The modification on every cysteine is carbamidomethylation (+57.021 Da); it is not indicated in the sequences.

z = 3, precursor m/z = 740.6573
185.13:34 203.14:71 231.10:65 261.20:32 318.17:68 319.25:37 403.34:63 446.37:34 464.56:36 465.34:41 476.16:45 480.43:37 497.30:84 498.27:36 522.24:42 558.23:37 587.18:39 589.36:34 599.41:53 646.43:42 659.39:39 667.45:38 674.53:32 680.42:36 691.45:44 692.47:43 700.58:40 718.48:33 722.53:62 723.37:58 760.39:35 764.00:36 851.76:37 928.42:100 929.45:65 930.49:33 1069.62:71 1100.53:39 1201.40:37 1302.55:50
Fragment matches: 659.39: y5, 760.39: y6 +T, 928.42: y8 +PA, 522.24: y9²⁺ +D, 1100.53: y10 +G, 1201.40: y11 +T, 1302.55: y12 +T, 231.10: b2 +TE, 589.36: b10²⁺, 203.14: a2, 929.45: y8 13C
Sequence: TECWELVTTGDPATMEDHK - 90%
Mods: only the fixed ones | Calculated mass: 2218.9511 Da | Error: -0.5 ppm | Intensity explained: 31% | Observed mass: 2218.950 Da | Order taken from the database: T1-E2, C3-V7, P12-A13, M15-K19

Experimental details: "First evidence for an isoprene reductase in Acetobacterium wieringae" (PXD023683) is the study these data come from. Experimental condition: organism: enrichment culture (Acetobacterium wieringae and Comamonas sp.); material: cells; medium: H2/bicarbonate minimal medium; treatment: isoprene; time: 10 days. Proteins were cut into peptides with trypsin. Fragmentation: HCD; instrument: Orbitrap Fusion Lumos. MS2 resolution: low (0.5 m/z tolerance).